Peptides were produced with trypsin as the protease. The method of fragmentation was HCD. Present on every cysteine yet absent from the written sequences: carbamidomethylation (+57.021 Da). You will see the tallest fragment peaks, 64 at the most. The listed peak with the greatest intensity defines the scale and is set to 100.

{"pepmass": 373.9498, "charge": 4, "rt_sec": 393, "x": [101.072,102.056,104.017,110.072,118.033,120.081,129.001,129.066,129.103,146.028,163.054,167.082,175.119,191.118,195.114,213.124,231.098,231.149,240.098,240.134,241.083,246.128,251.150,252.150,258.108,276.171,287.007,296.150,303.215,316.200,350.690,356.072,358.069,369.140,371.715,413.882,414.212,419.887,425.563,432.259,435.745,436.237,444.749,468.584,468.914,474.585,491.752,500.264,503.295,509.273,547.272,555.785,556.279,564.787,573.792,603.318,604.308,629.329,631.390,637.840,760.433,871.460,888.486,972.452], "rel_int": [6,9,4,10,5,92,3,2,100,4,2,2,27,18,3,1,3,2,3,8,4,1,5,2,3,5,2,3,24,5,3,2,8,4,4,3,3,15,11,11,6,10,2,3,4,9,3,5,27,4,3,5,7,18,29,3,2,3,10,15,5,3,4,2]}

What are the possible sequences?
AFKEEQEKAEKR
Match confidence: 0.99
Runners-up: none in contention

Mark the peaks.
Imm-F 120.081
y9^2+ 573.792
y4 503.295
y1 175.119
y2 303.215
a2 191.118
y9-H2O^2+ 564.787
y10^2+ 637.840
y3 432.259
y10^3+ 425.563
y7-NH3^2+ 436.237
y5 631.390
Imm-E 102.056
y11^3+ 474.585
y7-H2O^2+ 435.745
Imm-Q 101.072
y8-H2O^2+ 500.264
int FK 276.171
y6 760.433
y5^2+ 316.200
y8^2+ 509.273
y6-H2O^2+ 371.715
y7 888.486
int EQ 258.108
y10-NH3^2+ 629.329
int EQ-H2O 240.098
y7-NH3 871.460
y4^2+ 252.150
y7^2+ 444.749

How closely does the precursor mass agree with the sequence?
Error +1.3 ppm vs. calculated m/z 373.9493.

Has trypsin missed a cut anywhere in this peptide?
Missed sites: 3, after K3, K8 and K11.

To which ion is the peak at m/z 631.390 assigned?
m/z 631.390 represents y5, namely the last 5 residues (KAEKR), charge 1+.